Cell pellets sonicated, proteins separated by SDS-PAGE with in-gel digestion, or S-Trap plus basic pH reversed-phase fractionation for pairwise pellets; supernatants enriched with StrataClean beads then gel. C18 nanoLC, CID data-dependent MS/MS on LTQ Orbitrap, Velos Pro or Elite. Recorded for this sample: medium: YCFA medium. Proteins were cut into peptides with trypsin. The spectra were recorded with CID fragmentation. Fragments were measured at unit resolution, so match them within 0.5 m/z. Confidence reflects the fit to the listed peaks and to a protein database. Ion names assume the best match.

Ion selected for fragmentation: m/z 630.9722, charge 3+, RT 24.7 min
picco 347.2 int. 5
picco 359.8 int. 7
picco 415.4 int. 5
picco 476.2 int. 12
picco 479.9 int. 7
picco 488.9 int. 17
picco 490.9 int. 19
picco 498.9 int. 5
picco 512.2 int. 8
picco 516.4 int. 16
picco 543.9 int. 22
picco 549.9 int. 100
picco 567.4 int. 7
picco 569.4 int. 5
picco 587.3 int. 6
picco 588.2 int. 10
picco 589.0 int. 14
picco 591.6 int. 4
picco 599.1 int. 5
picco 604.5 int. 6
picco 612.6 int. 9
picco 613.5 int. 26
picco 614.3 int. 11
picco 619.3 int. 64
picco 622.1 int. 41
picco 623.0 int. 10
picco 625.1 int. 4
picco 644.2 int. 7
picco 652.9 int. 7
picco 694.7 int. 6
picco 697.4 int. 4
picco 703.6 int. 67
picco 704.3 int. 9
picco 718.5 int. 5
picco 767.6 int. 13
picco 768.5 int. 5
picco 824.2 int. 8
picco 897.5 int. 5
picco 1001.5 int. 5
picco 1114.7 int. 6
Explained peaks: 347.2 y3; 359.8 y6++; 476.2 y4; 488.9 y8++; 512.2 y13+++; 549.9 y14+++; 569.4 b5-H2O; 588.2 y15+++; 589.0 y10++; 604.5 y5; 625.1 precursor-H2O+++; 652.9 y11++; 697.4 b6-H2O; 703.6 y12++; 718.5 y6; 767.6 y13++; 824.2 y14++
Possible sequences:
  EDLKTQAEEENKETAR (99%)
Modifications: none
Formula: C76H127N23O33
Error: -1.0 ppm
Share of listed intensity explained: 49%
Backbone bonds with an ion: 11 of 15
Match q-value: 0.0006
Protein match: peptidylprolyl isomerase (SAMN02745229_02858, A0A1M6A0D5)
Protein positions: 239-254
Organism: Butyrivibrio fibrisolvens
Order not fixed by the main ion series: A7-E8, T14-R16